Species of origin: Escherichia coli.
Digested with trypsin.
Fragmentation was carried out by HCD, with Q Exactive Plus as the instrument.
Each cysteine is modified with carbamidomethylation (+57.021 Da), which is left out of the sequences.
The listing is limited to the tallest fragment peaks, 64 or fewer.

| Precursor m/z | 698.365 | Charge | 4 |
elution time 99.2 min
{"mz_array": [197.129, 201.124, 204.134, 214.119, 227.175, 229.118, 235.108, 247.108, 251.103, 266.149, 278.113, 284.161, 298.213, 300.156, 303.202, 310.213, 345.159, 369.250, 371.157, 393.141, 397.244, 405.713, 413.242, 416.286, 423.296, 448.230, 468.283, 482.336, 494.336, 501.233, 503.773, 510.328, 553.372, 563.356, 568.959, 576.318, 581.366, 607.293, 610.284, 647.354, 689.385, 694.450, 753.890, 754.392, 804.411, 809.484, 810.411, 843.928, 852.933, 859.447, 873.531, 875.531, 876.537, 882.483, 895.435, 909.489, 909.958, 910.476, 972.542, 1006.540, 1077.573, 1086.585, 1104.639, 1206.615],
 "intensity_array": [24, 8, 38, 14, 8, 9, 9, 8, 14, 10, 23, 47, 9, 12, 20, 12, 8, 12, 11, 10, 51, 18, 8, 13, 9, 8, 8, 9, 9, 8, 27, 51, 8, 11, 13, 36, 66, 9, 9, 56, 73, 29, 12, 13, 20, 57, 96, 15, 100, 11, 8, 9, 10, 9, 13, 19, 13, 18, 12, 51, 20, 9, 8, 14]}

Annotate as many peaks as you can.
| m/z | ion |
|---|---|
| 197.129 | internal-PV |
| 201.124 | internal-LD-CO |
| 204.134 | y_2 |
| 227.175 | internal-LL |
| 229.118 | internal-LD |
| 235.108 | internal-YA |
| 266.149 | b_3-H2O |
| 278.113 | internal-YN |
| 284.161 | b_3 |
| 298.213 | internal-LLA |
| 300.156 | internal-ALD |
| 303.202 | y_3 |
| 310.213 | internal-PVL |
| 345.159 | internal-ACL |
| 369.250 | a_4 |
| 371.157 | internal-PTGD |
| 393.141 | internal-DYN |
| 397.244 | b_4 |
| 405.713 | y_7^2+ |
| 413.242 | internal-LALD |
| 416.286 | y_4 |
| 423.296 | internal-PVLL |
| 482.336 | a_5 |
| 494.336 | internal-PVLLA |
| 503.773 | y_9^2+ |
| 510.328 | b_5 |
| 553.372 | a_6 |
| 563.356 | b_6-H2O |
| 568.959 | y_16^3+ |
| 576.318 | y_5 |
| 581.366 | b_6 |
| 647.354 | y_6 |
| 694.450 | b_7 |
| 753.890 | y_14^2+ |
| 754.392 | y_14^2+ 13C |
| 804.411 | y_15^2+ |
| 809.484 | b_8 |
| 810.411 | y_7 |
| 843.928 | y_16-H2O^2+ |
| 852.933 | y_16^2+ |
| 909.489 | y_8 |
| 909.958 | y_17^2+ |
| 972.542 | b_9 |
| 1006.540 | y_9 |
| 1077.573 | y_10 |
| 1086.585 | b_10 |
| 1206.615 | y_11 |

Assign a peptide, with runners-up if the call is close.
#1 SPVLLALDYNPTGDKEAPVYACLVGK | near certain, 99%

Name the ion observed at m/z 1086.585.
The ion b_10 accounts for m/z 1086.585: the first 10 residues (SPVLLALDYN), charge 1+.

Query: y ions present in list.
y2, y3, y4, y5, y6, y7, y8, y9, y10, y11, y14, y15, y16 and y17.